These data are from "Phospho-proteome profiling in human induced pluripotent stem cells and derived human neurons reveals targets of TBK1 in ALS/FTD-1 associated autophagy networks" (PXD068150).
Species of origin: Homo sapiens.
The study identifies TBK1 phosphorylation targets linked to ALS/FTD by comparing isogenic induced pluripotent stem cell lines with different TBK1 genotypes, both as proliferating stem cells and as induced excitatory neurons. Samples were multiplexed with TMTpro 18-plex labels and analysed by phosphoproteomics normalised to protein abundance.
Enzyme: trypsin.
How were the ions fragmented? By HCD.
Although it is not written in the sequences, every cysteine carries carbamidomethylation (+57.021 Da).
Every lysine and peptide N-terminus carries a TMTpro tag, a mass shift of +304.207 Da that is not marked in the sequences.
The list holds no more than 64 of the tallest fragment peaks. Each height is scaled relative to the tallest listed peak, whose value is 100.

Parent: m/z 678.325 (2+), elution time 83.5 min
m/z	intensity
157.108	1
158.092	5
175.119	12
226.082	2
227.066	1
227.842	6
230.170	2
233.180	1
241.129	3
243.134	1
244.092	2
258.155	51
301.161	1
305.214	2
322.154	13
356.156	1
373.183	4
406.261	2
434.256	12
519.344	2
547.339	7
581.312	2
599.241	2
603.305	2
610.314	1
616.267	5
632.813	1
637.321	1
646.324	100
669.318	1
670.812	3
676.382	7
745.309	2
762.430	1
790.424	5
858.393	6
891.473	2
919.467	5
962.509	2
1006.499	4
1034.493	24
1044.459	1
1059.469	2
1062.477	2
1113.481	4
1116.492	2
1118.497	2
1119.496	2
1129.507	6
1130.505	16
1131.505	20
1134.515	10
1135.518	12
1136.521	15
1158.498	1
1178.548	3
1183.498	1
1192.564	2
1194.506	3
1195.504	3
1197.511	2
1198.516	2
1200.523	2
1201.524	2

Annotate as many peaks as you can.
y1 (175.119), y2 (322.154), b1 (434.256), b2 (547.339), b3 (676.382), b4 (790.424), b5 (919.467), b6 (1034.493), y1-H2O (157.108), y1-NH3 (158.092), y2-CH4SO (258.155), y3-CH4SO (373.183), y5-CH4SO (616.267), y6-CH4SO (745.309), y7-CH4SO (858.393), a1 (406.261), a2 (519.344), a4 (762.430), a5 (891.473), a6 (1006.499), p-CH4SO++ (646.324), p-H2O++ (669.318), intact tag (305.214)

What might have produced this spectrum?
EIENEDM(ox)R - secure, 99%